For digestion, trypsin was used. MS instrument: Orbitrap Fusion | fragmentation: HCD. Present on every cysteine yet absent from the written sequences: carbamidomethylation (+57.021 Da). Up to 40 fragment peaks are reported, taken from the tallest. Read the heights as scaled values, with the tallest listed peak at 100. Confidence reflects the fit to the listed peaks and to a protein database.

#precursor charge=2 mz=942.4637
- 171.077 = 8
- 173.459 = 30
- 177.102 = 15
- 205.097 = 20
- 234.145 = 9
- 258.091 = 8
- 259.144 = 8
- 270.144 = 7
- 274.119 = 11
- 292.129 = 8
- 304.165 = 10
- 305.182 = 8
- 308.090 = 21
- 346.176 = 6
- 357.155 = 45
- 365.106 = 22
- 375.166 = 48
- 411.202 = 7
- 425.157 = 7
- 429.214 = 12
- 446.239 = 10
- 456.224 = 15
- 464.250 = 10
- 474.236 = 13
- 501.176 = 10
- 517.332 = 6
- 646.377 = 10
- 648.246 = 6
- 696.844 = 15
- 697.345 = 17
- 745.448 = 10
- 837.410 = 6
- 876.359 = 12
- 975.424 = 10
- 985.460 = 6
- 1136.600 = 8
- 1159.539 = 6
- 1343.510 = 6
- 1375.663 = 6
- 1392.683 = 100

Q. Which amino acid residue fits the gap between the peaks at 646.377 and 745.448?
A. A difference of 99.071 is observed; it matches valine (V), residue mass 99.068.

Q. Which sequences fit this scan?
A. GFSTVPCNEFVEVLASK
Confidence: high, 95%

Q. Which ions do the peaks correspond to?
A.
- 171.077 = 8 ?
- 173.459 = 30 ?
- 177.102 = 15 a_2
- 205.097 = 20 b_2
- 234.145 = 9 y_2
- 258.091 = 8 int PC
- 259.144 = 8 ?
- 270.144 = 7 ?
- 274.119 = 11 b_3-H2O
- 292.129 = 8 b_3
- 304.165 = 10 ?
- 305.182 = 8 y_3
- 308.090 = 21 ?
- 346.176 = 6 ?
- 357.155 = 45 ?
- 365.106 = 22 ?
- 375.166 = 48 b_4-H2O
- 411.202 = 7 ?
- 425.157 = 7 ?
- 429.214 = 12 ?
- 446.239 = 10 ?
- 456.224 = 15 ?
- 464.250 = 10 ?
- 474.236 = 13 b_5-H2O
- 501.176 = 10 int PCNE
- 517.332 = 6 y_5
- 646.377 = 10 y_6
- 648.246 = 6 int PCNEF
- 696.844 = 15 y_12++
- 697.345 = 17 y_12++ M+1
- 745.448 = 10 y_7
- 837.410 = 6 ?
- 876.359 = 12 ?
- 975.424 = 10 ?
- 985.460 = 6 ?
- 1136.600 = 8 ?
- 1159.539 = 6 ?
- 1343.510 = 6 ?
- 1375.663 = 6 y_12-NH3
- 1392.683 = 100 y_12

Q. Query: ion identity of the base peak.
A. The peak at m/z 1392.683 is the ion y_12, which here means the last 12 residues (PCNEFVEVLASK), charge 1+.

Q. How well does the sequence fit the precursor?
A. That is an error of -0.3 ppm, since the calculated m/z is 942.4640.

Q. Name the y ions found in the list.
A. y2, y3, y5, y6, y7 and y12.